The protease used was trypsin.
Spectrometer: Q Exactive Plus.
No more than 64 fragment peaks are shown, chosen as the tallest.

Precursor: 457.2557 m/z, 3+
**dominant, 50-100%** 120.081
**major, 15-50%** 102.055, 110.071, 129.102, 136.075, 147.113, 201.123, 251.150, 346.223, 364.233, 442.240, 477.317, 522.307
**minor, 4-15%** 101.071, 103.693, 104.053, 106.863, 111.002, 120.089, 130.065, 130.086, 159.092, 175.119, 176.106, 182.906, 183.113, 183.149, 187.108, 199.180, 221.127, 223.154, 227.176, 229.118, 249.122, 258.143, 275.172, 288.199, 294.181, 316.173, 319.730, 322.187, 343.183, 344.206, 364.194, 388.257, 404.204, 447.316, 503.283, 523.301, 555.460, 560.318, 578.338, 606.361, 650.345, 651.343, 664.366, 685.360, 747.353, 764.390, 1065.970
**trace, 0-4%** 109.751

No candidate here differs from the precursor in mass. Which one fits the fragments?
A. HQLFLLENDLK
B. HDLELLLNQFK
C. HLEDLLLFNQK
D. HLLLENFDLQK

Option D: HLLLENFDLQK. b and y ions with a match: 1 for A, 2 for B, 3 for C and 10 for D.

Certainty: confident, 99%
Annotation: 101.071: immonium Q; 102.055: immonium E; 110.071: immonium H; 120.081: immonium F; 129.102: y(1)-H2O; 130.086: y(1)-NH3; 147.113: y(1); 199.180: internal-LL-CO; 201.123: internal-DL-CO; 223.154: a(2); 227.176: internal-LL; 229.118: internal-DL; 251.150: b(2); 258.143: y(2)-NH3; 275.172: y(2); 346.223: b(3)-H2O; 364.233: b(3); 388.257: y(3); 477.317: b(4); 503.283: y(4); 606.361: b(5); 650.345: y(5); 764.390: y(6)